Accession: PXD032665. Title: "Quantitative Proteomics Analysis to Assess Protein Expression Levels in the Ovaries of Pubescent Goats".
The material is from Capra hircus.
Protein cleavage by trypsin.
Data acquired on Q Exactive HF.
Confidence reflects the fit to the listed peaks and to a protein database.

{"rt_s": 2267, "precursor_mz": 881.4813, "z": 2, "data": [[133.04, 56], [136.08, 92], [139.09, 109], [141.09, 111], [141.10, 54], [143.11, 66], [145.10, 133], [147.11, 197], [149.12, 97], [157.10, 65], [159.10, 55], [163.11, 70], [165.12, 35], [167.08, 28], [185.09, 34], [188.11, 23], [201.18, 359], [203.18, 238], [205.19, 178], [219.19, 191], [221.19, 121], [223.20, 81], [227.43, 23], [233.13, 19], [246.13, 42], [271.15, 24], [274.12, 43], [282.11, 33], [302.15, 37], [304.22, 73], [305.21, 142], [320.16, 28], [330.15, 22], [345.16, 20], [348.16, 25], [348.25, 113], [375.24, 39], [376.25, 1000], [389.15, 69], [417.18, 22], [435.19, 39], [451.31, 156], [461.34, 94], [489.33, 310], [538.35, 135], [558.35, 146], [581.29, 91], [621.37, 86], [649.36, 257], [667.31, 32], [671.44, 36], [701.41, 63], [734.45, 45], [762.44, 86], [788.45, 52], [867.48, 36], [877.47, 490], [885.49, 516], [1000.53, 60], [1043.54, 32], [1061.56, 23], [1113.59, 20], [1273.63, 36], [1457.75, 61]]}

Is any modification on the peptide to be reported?
Yes. To be listed: an iTRAQ 8-plex tag on the N-terminus, carbamidomethylation on C3 and an iTRAQ 8-plex tag on K10.

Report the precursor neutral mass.
Taking the proton mass 1.00728 off the m/z and then multiplying by 2 gives 1760.948 Da.

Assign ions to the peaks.
y1 +K[+304.2054] 451.31
y2 +S 538.35
y3 +Y 701.41
y4 +S 788.45
y5 +P 885.49
y6 +D 1000.53
y7 +I 1113.59
y8 +C[+57.0215] 1273.63
b1 +[+304.2054]-A 376.25
b2 +I 489.33
b3 +C[+57.0215] 649.36
b4 +I 762.44
b5 +D 877.47
b7 +PS 1061.56
y5-H2O 867.48
b7-H2O 1043.54
a1 348.25
a2 461.34
a3 621.37
a4 734.45
PS-CO internal 157.10
PS-H2O internal 167.08
PS internal 185.09
IC[+57.0215]-CO internal 246.13
IC[+57.0215] internal 274.12
C[+57.0215]ID internal 389.15
PSYS internal 435.19
imm C(cam) 133.04
imm Y 136.08

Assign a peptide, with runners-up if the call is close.
[+304.2054]-AIC[+57.0215]IDPSYSK[+304.2054]
Confidence: 99%

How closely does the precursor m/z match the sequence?
The theoretical m/z is 881.4869, which gives an error of -6.3 ppm.